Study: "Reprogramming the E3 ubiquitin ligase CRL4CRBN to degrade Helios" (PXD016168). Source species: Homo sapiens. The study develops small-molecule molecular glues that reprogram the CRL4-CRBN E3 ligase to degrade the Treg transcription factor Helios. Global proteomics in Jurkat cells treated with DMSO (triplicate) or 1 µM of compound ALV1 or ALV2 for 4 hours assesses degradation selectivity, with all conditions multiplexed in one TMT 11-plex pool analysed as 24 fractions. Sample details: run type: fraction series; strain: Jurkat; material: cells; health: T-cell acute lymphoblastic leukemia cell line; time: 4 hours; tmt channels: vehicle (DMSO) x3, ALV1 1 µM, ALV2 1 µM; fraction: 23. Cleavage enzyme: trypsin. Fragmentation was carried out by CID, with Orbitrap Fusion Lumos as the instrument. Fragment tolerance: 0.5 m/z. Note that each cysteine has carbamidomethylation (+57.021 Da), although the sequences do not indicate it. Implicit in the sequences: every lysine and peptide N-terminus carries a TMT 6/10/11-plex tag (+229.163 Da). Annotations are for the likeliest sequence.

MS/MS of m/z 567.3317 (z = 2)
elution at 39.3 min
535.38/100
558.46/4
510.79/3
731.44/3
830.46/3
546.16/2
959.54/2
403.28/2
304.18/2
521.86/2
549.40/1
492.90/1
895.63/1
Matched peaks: 304.18 = y2 +ER | 403.28 = y3 +V | 731.44 = b4 | 830.46 = b5 +V | 959.54 = b6 +E | 558.46 = precursor-H2O^2+
Peptide call: M(+15.99)QILVER
Match confidence: 0.90
Chemical formula: C46[13C]4H89N12[15N]O14S
Calculated monoisotopic mass: 1132.6477 Da
Error: +1.0 ppm
Share of listed intensity explained: 12%
From protein: E3 ubiquitin-protein ligase UBR4 (UBR4, Q5T4S7)
Position in protein: 4631-4637
Protein's organism: Homo sapiens
Measured neutral mass: 1132.649 Da
Residues whose order the peaks leave open: M1-L4